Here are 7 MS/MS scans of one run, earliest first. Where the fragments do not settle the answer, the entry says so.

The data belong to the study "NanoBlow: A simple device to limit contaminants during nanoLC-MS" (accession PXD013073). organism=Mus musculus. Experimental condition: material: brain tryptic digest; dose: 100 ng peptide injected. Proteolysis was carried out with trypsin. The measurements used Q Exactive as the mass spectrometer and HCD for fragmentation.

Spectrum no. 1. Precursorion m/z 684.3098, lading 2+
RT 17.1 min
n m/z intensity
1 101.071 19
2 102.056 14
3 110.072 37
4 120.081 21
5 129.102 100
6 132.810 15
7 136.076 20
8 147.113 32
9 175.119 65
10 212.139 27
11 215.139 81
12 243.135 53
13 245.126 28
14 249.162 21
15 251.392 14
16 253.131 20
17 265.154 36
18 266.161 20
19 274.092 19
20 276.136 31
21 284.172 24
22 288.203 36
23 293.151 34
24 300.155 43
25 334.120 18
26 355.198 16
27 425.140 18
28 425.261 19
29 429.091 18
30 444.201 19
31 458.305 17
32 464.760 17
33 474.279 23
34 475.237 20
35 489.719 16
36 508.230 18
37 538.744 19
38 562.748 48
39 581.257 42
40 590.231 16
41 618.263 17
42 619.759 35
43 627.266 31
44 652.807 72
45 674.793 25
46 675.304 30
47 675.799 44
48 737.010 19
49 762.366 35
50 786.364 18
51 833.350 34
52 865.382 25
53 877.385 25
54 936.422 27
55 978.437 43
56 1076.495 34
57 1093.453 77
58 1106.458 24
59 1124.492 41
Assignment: LEGMAFHHC[+57.0215]HK isolated at M+1
Match probability: 99%
PTMs: carbamidomethylation on C9
Molecular formula: C59H87N19O15S2
Monoisotopic mass: 1365.6070 Da
Species: Mus musculus
Neutral mass: 1366.605 Da (M+1 peak)
Ions assigned: 102.056 is immonium E | 110.072 is immonium H | 120.081 is immonium F | 129.102 is y1-18 | 147.113 is y1 | 215.139 is a2 | 243.135 is b2 | 266.161 is y2-18 | 284.172 is y2 | 300.155 is b3 | 444.201 is y3 | 562.748 is y9^2 | 581.257 is y4 | 618.263 is y10-18^2 | 627.266 is y10^2 | 674.793 is precursor-18^2 | 675.304 is precursor-17^2 | 675.799 is precursor-17^2 iso1 | 786.364 is b7 | 865.382 is y6 | 936.422 is y7 | 1124.492 is y9

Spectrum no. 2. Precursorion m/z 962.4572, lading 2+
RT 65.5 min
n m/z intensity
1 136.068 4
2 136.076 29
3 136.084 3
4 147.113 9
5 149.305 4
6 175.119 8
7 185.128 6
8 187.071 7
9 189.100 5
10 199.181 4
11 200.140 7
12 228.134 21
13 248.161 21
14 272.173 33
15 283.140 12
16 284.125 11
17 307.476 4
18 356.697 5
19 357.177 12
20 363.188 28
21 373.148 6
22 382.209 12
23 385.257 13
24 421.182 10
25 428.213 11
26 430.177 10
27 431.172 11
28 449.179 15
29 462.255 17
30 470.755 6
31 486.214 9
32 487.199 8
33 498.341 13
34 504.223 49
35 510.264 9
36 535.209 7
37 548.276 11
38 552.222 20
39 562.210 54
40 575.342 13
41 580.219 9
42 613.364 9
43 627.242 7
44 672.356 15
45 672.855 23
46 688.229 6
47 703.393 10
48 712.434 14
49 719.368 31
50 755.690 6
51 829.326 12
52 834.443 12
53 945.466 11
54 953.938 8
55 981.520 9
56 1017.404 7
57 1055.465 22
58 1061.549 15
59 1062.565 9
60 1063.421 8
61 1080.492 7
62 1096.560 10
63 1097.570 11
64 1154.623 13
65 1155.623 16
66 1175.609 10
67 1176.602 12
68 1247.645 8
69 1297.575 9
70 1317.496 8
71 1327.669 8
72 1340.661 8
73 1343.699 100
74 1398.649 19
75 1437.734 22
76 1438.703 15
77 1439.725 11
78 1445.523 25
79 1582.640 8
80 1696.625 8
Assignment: GGYGGGMPANVQMQLVDTK isolated at M+1
Match probability: 85%
PTMs: none
Molecular formula: C81H131N23O27S2
Monoisotopic mass: 1921.9026 Da
Species: Mus musculus
Neutral mass: 1922.900 Da (M+1 peak)
Ions assigned: 136.076 is immonium Y | 147.113 is y1 | 248.161 is y2 | 283.140 is PAN internal | 363.188 is y3 | 382.209 is PANV internal | 421.182 is a6 | 431.172 is b6-18 | 449.179 is b6 | 462.255 is y4 | 510.264 is PANVQ internal | 552.222 is a7 | 562.210 is b7-18 | 575.342 is y5 | 580.219 is b7 | 672.356 is y12^2 | 672.855 is y12^2 iso1 | 703.393 is y6 | 834.443 is y7 | 945.466 is y8-17 | 1175.609 is y10 | 1176.602 is y10 iso1 | 1343.699 is y12

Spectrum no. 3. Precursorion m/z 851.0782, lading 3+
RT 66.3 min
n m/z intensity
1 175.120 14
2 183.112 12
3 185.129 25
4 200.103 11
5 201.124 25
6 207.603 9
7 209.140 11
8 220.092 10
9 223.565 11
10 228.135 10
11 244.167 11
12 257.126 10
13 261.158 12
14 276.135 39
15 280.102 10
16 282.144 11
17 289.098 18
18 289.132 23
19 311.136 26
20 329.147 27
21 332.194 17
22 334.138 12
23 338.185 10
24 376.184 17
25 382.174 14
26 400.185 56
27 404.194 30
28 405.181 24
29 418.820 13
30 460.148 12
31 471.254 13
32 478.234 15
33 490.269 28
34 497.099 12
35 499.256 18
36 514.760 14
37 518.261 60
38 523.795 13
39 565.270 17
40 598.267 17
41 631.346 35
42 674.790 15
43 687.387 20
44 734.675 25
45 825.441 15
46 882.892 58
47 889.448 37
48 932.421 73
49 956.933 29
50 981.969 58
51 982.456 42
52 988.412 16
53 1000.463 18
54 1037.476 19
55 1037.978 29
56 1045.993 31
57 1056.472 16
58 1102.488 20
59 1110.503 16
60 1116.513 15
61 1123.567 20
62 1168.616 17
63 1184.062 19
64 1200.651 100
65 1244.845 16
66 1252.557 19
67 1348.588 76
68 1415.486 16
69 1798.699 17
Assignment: ALFQQVVGAC[+57.0215]KPC[+57.0215]SDPNLSMAEK isolated at M+1
Match probability: 85%
Runners-up: ALFQ[+0.9840]QVVGAC[+57.0215]KPC[+57.0215]SDPNLSMAEK (5%)
Either deamidation, or the instrument picked a heavier isotope.
PTMs: carbamidomethylation on C10 and carbamidomethylation on C13
Molecular formula: C108H176N30O35S3
Monoisotopic mass: 2549.2077 Da
Species: Mus musculus
Neutral mass: 2550.213 Da (M+1 peak)
Ions assigned (top candidate): 185.129 is b2 | 228.135 is VGA internal | 289.098 is GAC[+57.0215] internal | 332.194 is b3 | 404.194 is FQQ internal | 460.148 is PC[+57.0215]SD internal | 478.234 is y4 | 565.270 is y5 | 674.790 is y12^2 | 687.387 is b6 | 882.892 is y16^2 | 889.448 is y8 | 932.421 is y17^2 | 981.969 is y18^2 | 1037.476 is y19-17^2 | 1037.978 is y19-17^2 iso1 | 1045.993 is y19^2 | 1348.588 is y12

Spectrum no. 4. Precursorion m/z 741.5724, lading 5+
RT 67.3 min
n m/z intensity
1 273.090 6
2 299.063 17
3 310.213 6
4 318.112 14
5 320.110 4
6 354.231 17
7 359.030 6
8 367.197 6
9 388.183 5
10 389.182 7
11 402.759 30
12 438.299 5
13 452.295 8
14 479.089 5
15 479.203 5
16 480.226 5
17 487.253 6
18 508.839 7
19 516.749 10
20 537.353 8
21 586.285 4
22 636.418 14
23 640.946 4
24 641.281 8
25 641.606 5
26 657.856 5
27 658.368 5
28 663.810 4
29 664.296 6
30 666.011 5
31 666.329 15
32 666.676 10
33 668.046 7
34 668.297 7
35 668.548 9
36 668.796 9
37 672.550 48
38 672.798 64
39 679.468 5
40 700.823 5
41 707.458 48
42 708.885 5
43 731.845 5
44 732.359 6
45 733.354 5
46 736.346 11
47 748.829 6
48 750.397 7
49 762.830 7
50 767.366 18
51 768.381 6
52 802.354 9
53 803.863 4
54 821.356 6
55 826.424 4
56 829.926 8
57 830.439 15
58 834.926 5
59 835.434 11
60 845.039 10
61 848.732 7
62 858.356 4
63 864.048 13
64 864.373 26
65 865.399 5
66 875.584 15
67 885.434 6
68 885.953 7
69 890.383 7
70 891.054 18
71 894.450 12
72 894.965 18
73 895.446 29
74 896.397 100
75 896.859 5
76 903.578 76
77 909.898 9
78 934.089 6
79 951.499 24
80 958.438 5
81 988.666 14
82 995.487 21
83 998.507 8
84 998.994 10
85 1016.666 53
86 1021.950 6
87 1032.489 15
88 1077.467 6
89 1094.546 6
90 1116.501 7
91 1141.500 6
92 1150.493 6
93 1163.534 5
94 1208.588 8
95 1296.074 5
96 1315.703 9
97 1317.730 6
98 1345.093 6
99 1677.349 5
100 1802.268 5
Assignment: RPGIIVAPVLPGAYQQSHSQGYGYMHQTSVSSMR isolated at M+1
Match probability: 40%
Runners-up: RPGIIVAPVLPGAYQQ[+0.9840]SHSQGYGYMHQTSVSSMR (25%); RPGIIVAPVLPGAYQ[+0.9840]QSHSQGYGYMHQTSVSSMR (25%)
Species: Mus musculus
Neutral mass: 3702.826 Da (M+1 peak)
Ions assigned (top candidate): 310.213 is PVL internal | 354.231 is b7^2 | 389.182 is PGAY internal | 402.759 is b8^2 | 452.295 is b9^2 | 480.226 is y4 | 508.839 is b10^2 | 516.749 is y9^2 | 537.353 is b5 | 636.418 is b6 | 663.810 is y11^2 | 666.329 is y6 | 707.458 is b7 | 767.366 is y7 | 802.354 is y14^2 | 821.356 is y21^3 | 845.039 is y22^3 | 864.048 is y23^3 | 875.584 is a9 | 895.446 is y8 | 896.397 is y24^3 | 903.578 is b9 | 909.898 is y16^2 | 934.089 is y25^3 | 988.666 is a10 | 1016.666 is b10 | 1021.950 is y18^2 | 1032.489 is y9 | 1077.467 is y19-17^2 | 1141.500 is y20-17^2 | 1163.534 is y10

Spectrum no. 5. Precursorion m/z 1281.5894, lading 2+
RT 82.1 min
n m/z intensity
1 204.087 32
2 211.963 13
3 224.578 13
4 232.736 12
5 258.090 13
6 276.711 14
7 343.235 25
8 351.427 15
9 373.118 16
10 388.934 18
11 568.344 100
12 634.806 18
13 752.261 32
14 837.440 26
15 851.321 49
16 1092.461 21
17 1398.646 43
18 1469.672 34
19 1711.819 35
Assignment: DPC[+57.0215]SYEVLQASDIMDGPDPGAPVK isolated at M+1
Match probability: 85%
PTMs: carbamidomethylation on C3
Molecular formula: C109H169N27O40S2
Monoisotopic mass: 2560.1462 Da
Species: Mus musculus
Neutral mass: 2561.164 Da (M+1 peak)
Ions assigned: 258.090 is PC[+57.0215] internal | 343.235 is y3 | 373.118 is b3 | 568.344 is y6 | 752.261 is b6 | 837.440 is y9 | 851.321 is b7 | 1092.461 is b9 | 1398.646 is y14 | 1469.672 is y15

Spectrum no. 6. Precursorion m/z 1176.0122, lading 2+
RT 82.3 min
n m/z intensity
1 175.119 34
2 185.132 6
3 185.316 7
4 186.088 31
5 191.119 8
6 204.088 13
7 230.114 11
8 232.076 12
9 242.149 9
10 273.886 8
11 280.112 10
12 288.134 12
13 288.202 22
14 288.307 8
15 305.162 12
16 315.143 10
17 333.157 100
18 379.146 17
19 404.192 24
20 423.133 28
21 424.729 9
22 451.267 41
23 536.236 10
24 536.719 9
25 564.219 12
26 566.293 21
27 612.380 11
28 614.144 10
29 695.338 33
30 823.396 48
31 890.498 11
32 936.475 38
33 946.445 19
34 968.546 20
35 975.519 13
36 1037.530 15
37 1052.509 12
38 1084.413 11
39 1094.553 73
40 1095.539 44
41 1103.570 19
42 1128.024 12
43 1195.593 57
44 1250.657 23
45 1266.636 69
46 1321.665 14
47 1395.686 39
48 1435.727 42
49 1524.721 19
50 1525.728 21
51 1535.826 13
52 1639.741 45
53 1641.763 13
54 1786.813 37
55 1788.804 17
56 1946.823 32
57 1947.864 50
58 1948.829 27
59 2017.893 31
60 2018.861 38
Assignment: NAFAC[+57.0215]FDEEATGTIQEDYLR isolated at M+1
Match probability: 40%
Neutral mass: 2350.010 Da (M+1 peak)
Ions assigned: 175.119 is y1 | 186.088 is b2 | 230.114 is ATG internal | 232.076 is AC[+57.0215] internal | 242.149 is IQ internal | 288.202 is y2 | 305.162 is a3 | 315.143 is b3-18 | 333.157 is b3 | 379.146 is FAC[+57.0215] internal | 404.192 is b4 | 423.133 is C[+57.0215]FD internal | 451.267 is y3 | 564.219 is b5 | 566.293 is y4 | 695.338 is y5 | 823.396 is y6 | 936.475 is y7 | 1037.530 is y8 | 1084.413 is b9 | 1094.553 is y9 | 1195.593 is y10 | 1266.636 is y11 | 1395.686 is y12 | 1524.721 is y13 | 1525.728 is y13 iso1 | 1639.741 is y14 | 1786.813 is y15 | 1946.823 is y16 | 2017.893 is y17

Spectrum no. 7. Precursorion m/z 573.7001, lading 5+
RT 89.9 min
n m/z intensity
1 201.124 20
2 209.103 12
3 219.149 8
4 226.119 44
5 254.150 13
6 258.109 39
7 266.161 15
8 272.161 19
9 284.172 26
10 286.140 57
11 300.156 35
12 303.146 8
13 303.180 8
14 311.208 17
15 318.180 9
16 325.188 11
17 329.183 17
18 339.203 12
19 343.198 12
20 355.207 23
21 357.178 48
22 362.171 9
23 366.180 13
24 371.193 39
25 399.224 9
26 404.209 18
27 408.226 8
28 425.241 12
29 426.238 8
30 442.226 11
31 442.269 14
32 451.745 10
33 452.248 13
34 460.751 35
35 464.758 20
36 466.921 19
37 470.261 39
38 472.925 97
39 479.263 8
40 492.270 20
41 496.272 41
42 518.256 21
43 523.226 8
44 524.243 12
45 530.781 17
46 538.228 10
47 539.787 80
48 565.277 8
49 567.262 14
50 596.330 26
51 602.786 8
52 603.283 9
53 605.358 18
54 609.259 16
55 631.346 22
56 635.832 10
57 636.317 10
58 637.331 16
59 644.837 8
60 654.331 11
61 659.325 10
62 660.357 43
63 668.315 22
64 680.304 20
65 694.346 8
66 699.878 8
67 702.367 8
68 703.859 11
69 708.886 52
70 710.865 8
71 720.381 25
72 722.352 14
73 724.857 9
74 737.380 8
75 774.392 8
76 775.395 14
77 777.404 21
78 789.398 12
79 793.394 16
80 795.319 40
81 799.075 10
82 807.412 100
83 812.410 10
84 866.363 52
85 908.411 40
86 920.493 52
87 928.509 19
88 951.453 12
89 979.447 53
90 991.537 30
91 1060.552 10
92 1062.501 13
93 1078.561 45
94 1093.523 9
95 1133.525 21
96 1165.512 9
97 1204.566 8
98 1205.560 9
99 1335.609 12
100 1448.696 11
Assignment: VADALAN[+0.9840]AAGHLDDLPGALSALSDLHAHK
Match probability: 70%
Neutral mass: 2863.464 Da
Ions assigned: 201.124 is LS internal | 209.103 is HA internal | 226.119 is PGA internal | 254.150 is ALS-18 internal | 258.109 is ADA internal | 266.161 is y2-18 | 272.161 is ALS internal | 284.172 is y2 | 286.140 is b3 | 300.156 is DAL internal | 303.180 is y5^2 | 329.183 is a4 | 339.203 is LPGA internal | 343.198 is ALSA internal | 355.207 is y3 | 357.178 is b4 | 366.180 is HLD internal | 371.193 is ADAL internal | 404.209 is y7^2 | 426.238 is PGALS internal | 442.269 is a5 | 451.745 is y8-18^2 | 452.248 is b5-18 | 460.751 is y8^2 | 470.261 is b5 | 472.925 is y14^3 | 492.270 is y4 | 496.272 is y9^2 | 530.781 is y10-18^2 | 539.787 is y10^2 | 596.330 is y11^2 | 605.358 is y5 | 660.357 is y13^2 | 668.315 is b14^2 | 699.878 is y14-18^2 | 702.367 is y6-18 | 708.886 is y14^2 | 720.381 is y6 | 724.857 is b15^2 | 775.395 is y23^3 | 789.398 is y7-18 | 799.075 is y24^3 | 807.412 is y7 | 920.493 is y8 | 991.537 is y9 | 1060.552 is y10-18 | 1078.561 is y10 | 1335.609 is b14 | 1448.696 is b15